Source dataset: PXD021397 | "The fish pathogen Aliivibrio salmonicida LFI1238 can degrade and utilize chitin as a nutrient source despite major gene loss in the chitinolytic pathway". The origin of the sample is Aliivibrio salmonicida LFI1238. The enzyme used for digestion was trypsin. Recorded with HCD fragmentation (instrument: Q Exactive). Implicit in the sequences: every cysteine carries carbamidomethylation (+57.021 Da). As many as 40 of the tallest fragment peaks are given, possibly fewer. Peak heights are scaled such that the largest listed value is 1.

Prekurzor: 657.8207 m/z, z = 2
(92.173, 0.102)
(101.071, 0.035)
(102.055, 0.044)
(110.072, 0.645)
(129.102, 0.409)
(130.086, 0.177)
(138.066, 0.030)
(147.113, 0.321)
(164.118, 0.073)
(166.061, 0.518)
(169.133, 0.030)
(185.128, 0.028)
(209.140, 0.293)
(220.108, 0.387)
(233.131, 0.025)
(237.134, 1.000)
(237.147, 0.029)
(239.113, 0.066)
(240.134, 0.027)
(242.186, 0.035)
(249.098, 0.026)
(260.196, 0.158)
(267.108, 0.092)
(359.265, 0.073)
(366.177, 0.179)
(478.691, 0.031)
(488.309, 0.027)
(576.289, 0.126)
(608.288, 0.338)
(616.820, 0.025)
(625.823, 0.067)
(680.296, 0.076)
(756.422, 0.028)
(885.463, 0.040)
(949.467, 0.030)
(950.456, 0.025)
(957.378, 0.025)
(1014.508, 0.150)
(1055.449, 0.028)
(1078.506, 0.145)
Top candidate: VHEENAM[+15.9949]EVLK
How sure: almost certain, 99%
Modifications: oxidation on M7; Elemental formula: C55H91N15O20S; Calculated monoisotopic mass: 1313.6286 Da; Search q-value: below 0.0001; Protein match: Cystathionine gamma-synthase (O-succinylhomoserin (Thiol)-lyase) (metB, B6EMM7); Protein positions: 255-265; Taxon: Aliivibrio salmonicida; Neutral mass: 1313.627 Da
Labelled peaks:
mz,ion
147.113,y1
260.196,y2
359.265,y3
488.309,y4
949.467,y8
1078.506,y9
608.288,y10^2+
237.134,b2
366.177,b3
680.296,b6
478.691,b8^2+
1055.449,b9
129.102,y1-H2O
130.086,y1-NH3
242.186,y2-H2O
756.422,y7-CH4SO
885.463,y8-CH4SO
1014.508,y9-CH4SO
576.289,y10-CH4SO^2+
209.140,a2
625.823,precursor-CH4SO^2+
239.113,int(HE-CO)
249.098,int(HE-H2O)
267.108,int(HE)
102.055,immonium E
110.072,immonium H